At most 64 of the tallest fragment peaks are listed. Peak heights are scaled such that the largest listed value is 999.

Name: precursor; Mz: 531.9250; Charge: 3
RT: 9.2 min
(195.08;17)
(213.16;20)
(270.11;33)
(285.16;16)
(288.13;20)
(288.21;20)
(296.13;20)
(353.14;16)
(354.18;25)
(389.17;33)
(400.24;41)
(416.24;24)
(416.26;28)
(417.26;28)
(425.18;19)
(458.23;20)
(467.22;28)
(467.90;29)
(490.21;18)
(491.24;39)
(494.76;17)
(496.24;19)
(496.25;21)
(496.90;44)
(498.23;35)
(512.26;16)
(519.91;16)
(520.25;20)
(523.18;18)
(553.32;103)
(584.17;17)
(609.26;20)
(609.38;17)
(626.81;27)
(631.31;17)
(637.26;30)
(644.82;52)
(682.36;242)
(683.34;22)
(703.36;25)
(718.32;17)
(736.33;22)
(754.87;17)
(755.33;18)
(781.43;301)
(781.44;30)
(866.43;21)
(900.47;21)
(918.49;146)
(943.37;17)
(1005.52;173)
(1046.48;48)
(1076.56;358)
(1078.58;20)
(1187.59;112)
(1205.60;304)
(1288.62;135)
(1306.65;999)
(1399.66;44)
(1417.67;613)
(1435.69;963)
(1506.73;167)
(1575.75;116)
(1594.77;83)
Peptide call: SAETEASHVEHQIR
Reliability: more likely than not
Could also be: SAETEASHVEHQLR (less likely)
These differ only by I and L, which have the same mass.
Measured neutral mass: 1592.753 Da
Fragment matches, assuming the first:
ion	m/z
y11	1306.65
y12	1435.69
y12-H2O	1417.67
y9	1076.56
y10	1205.60
y6	781.43
y5	682.36
y8	1005.52
y13	1506.73
y7	918.49
y10-H2O	1187.59
y4	553.32
y11-H2O(2+)	644.82
b4	389.17
b3-H2O	270.11
y3	416.26
y7-H2O	900.47
y2	288.21
int EASH	425.18

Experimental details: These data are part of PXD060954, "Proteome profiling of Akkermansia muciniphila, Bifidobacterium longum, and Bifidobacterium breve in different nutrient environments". The sample was prepared from Akkermansia muciniphila ATCC BAA-835. Recorded for this sample: strain: ATCC BAA-835; treatment: monoculture; medium: BHI base medium; material: cell pellet; time: 24 h. Peptides were produced with trypsin as the protease. Instrument: timsTOF Pro.